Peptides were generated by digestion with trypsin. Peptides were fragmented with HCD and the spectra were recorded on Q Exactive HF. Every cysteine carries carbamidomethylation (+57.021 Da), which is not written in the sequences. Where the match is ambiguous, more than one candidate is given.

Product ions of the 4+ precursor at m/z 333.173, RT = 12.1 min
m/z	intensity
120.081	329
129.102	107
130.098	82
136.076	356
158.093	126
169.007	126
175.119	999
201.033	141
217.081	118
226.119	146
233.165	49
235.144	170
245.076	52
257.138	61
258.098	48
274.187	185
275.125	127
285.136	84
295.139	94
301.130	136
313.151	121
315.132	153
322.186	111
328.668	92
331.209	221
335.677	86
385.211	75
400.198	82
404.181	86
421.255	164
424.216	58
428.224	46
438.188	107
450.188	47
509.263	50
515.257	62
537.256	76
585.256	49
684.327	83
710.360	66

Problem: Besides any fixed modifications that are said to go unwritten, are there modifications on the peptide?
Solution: None to report.

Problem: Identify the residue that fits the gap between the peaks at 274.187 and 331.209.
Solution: Between the peaks lies a gap of 57.022, matching glycine (G), for which the residue mass is 57.021.

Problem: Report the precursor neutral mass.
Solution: It comes to 1328.663 Da, via (m/z − 1.00728) × 4.

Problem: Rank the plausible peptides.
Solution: VYHHFISDGVR
Assignment confidence: almost certain

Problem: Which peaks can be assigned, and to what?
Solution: [(120.08, "immonium F"), (136.08, "immonium Y"), (158.09, "y1-NH3+"), (175.12, "y1+"), (235.14, "a2+"), (257.14, "int. HF-CO"), (274.19, "y2+"), (275.13, "int. HH"), (285.14, "int. HF"), (301.13, "int. YH"), (328.67, "prec-H2O++++"), (331.21, "y3+"), (400.20, "b3+"), (428.22, "y4-H2O+"), (438.19, "int. YHH"), (509.26, "a4+"), (515.26, "y5-H2O+"), (537.26, "b4+"), (585.26, "int. YHHF"), (684.33, "b5+")]

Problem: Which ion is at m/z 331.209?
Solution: The ion y3+ gives the peak at m/z 331.209; it corresponds to the last 3 residues (GVR), charge 1+.